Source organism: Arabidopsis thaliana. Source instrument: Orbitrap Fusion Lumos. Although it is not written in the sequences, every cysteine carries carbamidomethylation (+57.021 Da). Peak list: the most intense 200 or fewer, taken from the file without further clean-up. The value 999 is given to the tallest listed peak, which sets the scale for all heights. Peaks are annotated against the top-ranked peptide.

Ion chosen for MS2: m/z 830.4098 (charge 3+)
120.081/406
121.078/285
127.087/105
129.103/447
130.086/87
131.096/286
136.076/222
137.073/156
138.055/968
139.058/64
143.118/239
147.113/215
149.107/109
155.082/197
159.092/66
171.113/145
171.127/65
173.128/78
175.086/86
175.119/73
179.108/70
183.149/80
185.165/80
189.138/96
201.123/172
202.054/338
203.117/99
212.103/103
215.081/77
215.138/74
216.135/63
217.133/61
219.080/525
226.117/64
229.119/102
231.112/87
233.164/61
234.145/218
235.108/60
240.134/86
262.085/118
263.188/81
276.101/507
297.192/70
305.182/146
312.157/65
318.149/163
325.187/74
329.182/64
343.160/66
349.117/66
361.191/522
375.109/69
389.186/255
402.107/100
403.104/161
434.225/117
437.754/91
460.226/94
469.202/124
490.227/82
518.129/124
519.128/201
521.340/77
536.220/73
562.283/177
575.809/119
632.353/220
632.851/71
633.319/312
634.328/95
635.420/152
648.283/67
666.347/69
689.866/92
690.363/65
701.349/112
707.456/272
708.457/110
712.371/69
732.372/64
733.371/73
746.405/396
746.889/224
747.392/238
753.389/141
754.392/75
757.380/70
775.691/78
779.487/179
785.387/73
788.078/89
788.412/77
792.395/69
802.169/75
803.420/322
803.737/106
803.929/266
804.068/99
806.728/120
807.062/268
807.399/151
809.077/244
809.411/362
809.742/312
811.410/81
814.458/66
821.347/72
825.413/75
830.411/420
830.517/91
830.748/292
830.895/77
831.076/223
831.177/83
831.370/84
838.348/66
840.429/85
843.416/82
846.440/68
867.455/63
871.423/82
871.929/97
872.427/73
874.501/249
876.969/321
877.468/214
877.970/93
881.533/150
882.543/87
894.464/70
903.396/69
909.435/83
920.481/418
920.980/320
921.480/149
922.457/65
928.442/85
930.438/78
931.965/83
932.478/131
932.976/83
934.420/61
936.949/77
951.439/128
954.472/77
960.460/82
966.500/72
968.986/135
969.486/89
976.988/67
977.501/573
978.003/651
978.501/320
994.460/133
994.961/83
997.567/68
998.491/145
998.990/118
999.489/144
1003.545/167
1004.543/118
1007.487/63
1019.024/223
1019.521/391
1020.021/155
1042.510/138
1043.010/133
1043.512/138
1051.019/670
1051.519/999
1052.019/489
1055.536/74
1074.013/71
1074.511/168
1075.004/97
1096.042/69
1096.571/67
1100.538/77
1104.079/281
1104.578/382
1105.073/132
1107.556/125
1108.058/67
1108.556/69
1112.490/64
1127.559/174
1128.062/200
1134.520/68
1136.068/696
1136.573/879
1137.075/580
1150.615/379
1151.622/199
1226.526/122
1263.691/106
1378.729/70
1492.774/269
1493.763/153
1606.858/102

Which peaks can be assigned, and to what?
147.113	y1 +K
234.145	y2 +S
305.182	y3 +A
434.225	y4 +E
562.283	y5 +Q
633.319	y6 +A
746.405	y7 +L
874.501	y8 +K
437.754	y8(2+)
1003.545	y9 +E
1150.615	y10 +F
575.809	y10(2+)
1263.691	y11 +I
632.353	y11(2+)
1378.729	y12 +D
689.866	y12(2+)
1492.774	y13 +N
746.889	y13(2+)
876.969	y15(2+) +FI
920.481	y16(2+) +S
977.501	y17(2+) +N
1051.019	y18(2+) +M[Oxidation]
1107.556	y19(2+) +I
1136.068	y20(2+) +G
806.728	y21(3+) +M[Oxidation]
219.080	b2 +AM[Oxidation]
276.101	b3 +G
389.186	b4 +I
536.220	b5 +M[Oxidation]
1226.526	b11
129.103	y1-H2O
130.086	y1-NH3
216.135	y2-H2O
968.986	y17-NH3(2+)
1019.024	y18-CH4SO(2+)
1042.510	y18-NH3(2+)
1104.079	y20-CH4SO(2+)
1127.559	y20-NH3(2+)
155.082	b2-CH4SO
212.103	b3-CH4SO
325.187	b4-CH4SO
361.191	a4
809.077	precursor-CH4SO(3+)
830.411	precursor(3+)
143.118	GI-CO internal
171.113	GI internal
201.123	DI-CO internal
229.119	DI internal
235.108	SF internal
262.085	M[Oxidation]N internal
318.149	M[Oxidation]GI internal
343.160	IND internal
349.117	M[Oxidation]NS internal
490.227	FIND internal
120.081	imm(F)
632.851	y11(2+) M+1
634.328	y6 M+1
690.363	y12(2+) M+1
747.392	y13(2+) M+1
807.062	y21(3+) M+1
807.399	y21(3+) M+2
809.411	precursor-CH4SO(3+) M+1
809.742	precursor-CH4SO(3+) M+2
830.748	precursor(3+) M+1
831.076	precursor(3+) M+2
877.468	y15(2+) M+1
877.970	y15(2+) M+2
920.980	y16(2+) M+1
921.480	y16(2+) M+2
969.486	y17-NH3(2+) M+1
978.003	y17(2+) M+1
978.501	y17(2+) M+2
1004.543	y9 M+1
1019.521	y18-CH4SO(2+) M+1
1020.021	y18-CH4SO(2+) M+2
1043.010	y18-NH3(2+) M+1
1043.512	y18-NH3(2+) M+2
1051.519	y18(2+) M+1
1052.019	y18(2+) M+2
1104.578	y20-CH4SO(2+) M+1
1105.073	y20-CH4SO(2+) M+2
1108.058	y19(2+) M+1
1108.556	y19(2+) M+2
1128.062	y20-NH3(2+) M+1
1136.573	y20(2+) M+1
1137.075	y20(2+) M+2
1151.622	y10 M+1
1493.763	y13 M+1

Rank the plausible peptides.
AM[Oxidation]GIM[Oxidation]NSFINDIFEKLAQEASK
Estimated confidence: high